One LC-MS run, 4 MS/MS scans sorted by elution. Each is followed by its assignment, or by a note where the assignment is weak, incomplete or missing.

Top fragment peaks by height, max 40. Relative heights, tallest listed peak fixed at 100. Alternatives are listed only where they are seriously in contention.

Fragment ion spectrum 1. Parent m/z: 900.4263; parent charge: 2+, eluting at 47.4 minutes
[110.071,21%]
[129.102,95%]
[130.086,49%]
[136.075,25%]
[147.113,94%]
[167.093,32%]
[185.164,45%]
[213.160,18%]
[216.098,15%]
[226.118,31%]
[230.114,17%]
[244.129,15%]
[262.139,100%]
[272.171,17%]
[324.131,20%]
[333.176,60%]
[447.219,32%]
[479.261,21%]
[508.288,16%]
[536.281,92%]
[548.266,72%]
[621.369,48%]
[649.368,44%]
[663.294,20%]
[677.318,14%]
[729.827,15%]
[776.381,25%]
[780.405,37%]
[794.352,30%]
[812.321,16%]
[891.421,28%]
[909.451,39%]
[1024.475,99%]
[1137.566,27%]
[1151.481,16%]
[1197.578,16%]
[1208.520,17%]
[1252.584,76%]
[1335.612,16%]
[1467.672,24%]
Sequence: VIEH(+57.02)IMEDLDTNADK (75%)
What each peak is:
110.07,H immonium
129.10,y1-18
130.09,y1-17
147.11,y1
185.16,a2
213.16,b2
216.10,int(TN)
244.13,y2-18
262.14,y2
324.13,int(EH(+57.02))
333.18,y3
447.22,y4
508.29,a4
536.28,b4
548.27,y5
621.37,a5
649.37,b5
663.29,y6
677.32,b11(2+)
729.83,y12(2+)
776.38,y7
780.41,b6
794.35,y13(2+)
909.45,b7
1024.48,b8
1137.57,b9
1151.48,y10
1252.58,b10
1335.61,b11-18
1467.67,b12

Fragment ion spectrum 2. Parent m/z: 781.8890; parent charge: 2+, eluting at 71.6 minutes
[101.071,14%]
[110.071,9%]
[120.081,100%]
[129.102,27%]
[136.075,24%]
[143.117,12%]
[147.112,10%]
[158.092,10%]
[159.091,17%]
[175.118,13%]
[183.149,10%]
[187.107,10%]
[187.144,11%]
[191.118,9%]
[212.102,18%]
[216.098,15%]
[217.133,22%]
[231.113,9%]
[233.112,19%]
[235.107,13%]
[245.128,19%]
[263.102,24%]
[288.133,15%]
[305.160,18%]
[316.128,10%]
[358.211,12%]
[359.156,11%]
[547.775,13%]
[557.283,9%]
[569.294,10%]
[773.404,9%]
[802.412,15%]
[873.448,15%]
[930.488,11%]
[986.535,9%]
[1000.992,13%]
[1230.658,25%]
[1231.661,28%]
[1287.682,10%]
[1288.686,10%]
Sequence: KDDPLTNLNTAFDV (60%)
What each peak is:
120.08,F immonium
233.11,y2
359.16,b3
547.78,b10-18(2+)
569.29,b5

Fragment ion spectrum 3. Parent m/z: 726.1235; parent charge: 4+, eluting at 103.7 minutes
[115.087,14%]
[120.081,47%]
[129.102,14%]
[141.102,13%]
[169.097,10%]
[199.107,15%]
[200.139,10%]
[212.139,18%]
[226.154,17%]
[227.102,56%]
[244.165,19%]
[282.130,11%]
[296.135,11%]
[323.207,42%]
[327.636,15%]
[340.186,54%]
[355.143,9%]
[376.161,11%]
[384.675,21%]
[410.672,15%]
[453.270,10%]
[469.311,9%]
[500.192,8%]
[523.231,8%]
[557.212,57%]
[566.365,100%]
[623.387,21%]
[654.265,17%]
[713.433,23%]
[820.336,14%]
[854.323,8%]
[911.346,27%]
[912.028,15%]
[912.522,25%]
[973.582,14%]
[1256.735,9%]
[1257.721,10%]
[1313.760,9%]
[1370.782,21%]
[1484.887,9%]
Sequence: (+57.02)-THTC(+57.02)PPC(+57.02)PAPELLGGPSVFLFPPKPK (45%); or TH(+57.02)TC(+57.02)PPC(+57.02)PAPELLGGPSVFLFPPKPK (30%)
The doubt is over which residue is modified.
What each peak is, assuming the first:
120.08,F immonium
129.10,y1-18
141.10,int(PA-28)
169.10,int(PA)
199.11,int(PE-28)
226.15,y2-18
227.10,int(PE)
244.17,y2
296.14,b2
323.21,int(PPK)
327.64,b5(2+)
340.19,int(PEL)
355.14,int(C(+57.02)PP)
376.16,b6(2+)
453.27,int(PELL)
469.31,y4
523.23,int(PPC(+57.02)PA)
557.21,b4
566.37,y5
654.27,b5
713.43,y6
911.35,b7
912.03,y17(2+)
912.52,y17(2+) isotope
973.58,y8
1256.74,y11
1313.76,y12
1370.78,y13

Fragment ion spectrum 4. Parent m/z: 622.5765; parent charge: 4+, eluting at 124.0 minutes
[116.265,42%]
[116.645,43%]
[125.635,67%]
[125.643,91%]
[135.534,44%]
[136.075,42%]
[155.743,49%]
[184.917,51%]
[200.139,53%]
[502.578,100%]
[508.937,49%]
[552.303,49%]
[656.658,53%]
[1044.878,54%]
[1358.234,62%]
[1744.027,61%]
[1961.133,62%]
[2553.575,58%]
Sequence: no confident match

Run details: Organisms in this study: Mycobacterium tuberculosis and Homo sapiens. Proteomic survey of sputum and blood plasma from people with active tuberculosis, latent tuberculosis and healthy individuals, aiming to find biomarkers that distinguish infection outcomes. Proteins digested by filter-aided sample preparation (FASP) with trypsin; shotgun LC-MS/MS on an Ultimate 3000 nano-LC coupled to a Q Exactive mass spectrometer, data-dependent acquisition. The sample: extract: FASP tryptic digest. Protease for the digest: trypsin. Fragmentation was carried out by HCD, with Q Exactive as the instrument.